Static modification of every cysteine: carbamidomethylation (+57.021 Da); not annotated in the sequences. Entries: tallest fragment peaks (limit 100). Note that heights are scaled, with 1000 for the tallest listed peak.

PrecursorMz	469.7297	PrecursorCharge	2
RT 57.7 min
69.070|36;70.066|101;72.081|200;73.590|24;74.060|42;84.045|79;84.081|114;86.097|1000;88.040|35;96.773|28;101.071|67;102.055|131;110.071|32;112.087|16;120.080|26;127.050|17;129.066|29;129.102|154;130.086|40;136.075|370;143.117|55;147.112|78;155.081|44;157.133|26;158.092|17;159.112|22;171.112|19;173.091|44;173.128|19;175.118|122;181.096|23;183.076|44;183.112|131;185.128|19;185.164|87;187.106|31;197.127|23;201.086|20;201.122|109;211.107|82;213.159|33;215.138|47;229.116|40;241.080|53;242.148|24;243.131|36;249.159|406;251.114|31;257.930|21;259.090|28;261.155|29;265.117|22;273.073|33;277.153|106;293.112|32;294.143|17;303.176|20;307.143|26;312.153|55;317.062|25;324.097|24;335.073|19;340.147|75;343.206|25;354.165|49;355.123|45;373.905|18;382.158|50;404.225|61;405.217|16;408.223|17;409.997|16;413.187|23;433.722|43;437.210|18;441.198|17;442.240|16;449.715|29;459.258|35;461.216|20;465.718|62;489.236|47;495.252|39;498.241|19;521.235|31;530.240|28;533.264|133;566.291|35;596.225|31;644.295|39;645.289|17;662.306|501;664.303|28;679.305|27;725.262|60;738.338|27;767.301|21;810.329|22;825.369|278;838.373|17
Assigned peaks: 175.118 [y1+ +R] | 303.176 [y2+ +Q] | 404.225 [y3+ +T] | 533.264 [y4+ +E] | 662.306 [y5+ +E] | 825.369 [y6+ +Y] | 413.187 [y6++] | 277.153 [b2+ +IY] | 158.092 [y1-NH3+] | 644.295 [y5-H2O+] | 249.159 [a2+] | 461.216 [precursor-NH3++] | 241.080 [internal EE-H2O] | 259.090 [internal EE] | 265.117 [internal YE-CO] | 293.112 [internal YE] | 74.060 [immonium T] | 84.045 [immonium E-H2O] | 86.097 [immonium L/I] | 101.071 [immonium Q] | 102.055 [immonium E] | 112.087 [immonium R-NH3] | 136.075 [immonium Y]
Ranked matches:
* IYEETQR, probability 0.99
Modified residues: none | Elemental formula: C40H63N11O15 | Calculated monoisotopic mass: 937.4505 Da | Bond coverage: 6 of 6 | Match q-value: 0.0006 | Neutral mass: 937.445 Da

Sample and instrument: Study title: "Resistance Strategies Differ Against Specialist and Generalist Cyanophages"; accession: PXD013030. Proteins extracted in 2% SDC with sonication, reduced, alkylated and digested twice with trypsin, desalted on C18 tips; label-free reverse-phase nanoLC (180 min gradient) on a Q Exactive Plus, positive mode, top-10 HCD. Sample conditions: organism: Synechococcus; treatment: cyanophage infection. Peptides were produced with trypsin as the protease. The experiment used HCD for fragmentation.